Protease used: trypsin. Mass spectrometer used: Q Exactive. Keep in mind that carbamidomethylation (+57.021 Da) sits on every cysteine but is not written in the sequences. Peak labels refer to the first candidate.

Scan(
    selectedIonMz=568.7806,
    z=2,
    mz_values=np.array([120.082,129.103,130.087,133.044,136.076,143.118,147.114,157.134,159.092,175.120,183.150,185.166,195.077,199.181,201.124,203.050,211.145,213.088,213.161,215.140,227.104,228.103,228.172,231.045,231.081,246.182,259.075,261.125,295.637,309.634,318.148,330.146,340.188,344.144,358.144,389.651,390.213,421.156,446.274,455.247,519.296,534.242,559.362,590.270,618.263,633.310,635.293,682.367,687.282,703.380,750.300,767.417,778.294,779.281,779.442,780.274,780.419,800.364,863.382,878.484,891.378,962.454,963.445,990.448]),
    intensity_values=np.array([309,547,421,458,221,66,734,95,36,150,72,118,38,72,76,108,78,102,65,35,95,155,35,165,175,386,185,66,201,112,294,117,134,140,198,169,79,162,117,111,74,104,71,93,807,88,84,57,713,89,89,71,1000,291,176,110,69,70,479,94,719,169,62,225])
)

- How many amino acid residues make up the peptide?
  Length: 9 residues.

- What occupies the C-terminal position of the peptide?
  K (lysine).

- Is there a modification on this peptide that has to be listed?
  Yes, it is modified: oxidation on M1 and dehydration on E2.

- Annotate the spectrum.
  y_1 147.114
y_2 246.182
y_4 519.296
y_5 682.367
y_6++ 390.213
y_7 878.484
b_2 259.075
b_3 358.144
b_5 618.263
b_6 778.294
b_7 891.378
b_8 990.448
y_1-H2O 129.103
y_1-NH3 130.087
y_2-H2O 228.172
b_2-CH4SO 195.077
a_2 231.081
a_3 330.146
a_5 590.270
a_6 750.300
a_7 863.382
a_8 962.454
int(IV-CO) 185.166
int(IV) 213.161
int(PY) 261.125
int(PYC) 421.156
int(PYCI) 534.242
int(PYCIV) 633.310
immonium C(cam) 133.044
immonium Y 136.076

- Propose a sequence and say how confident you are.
  M(ox)E(-h2o)VPYCIVK
Chance of being right: 0.90
Alternative assignments: n/a